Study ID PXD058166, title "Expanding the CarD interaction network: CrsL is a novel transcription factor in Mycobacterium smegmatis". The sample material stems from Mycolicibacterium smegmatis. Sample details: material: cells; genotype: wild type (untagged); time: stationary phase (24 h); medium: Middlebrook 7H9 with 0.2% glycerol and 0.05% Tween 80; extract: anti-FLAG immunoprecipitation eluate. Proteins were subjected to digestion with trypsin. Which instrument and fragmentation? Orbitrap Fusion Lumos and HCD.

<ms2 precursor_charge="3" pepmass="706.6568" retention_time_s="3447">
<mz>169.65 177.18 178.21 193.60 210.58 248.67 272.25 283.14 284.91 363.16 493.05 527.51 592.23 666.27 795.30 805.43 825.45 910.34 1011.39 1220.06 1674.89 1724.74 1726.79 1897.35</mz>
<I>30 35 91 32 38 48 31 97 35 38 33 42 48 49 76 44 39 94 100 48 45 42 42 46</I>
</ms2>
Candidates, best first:
#1 FYEPTVLTGVTDEMEC[Carbamidomethyl]AR (0.60)
Neutral mass: 2116.949 Da
Assignments:
a2	283.14
y5	666.27
y6	795.30
y7	910.34
y8	1011.39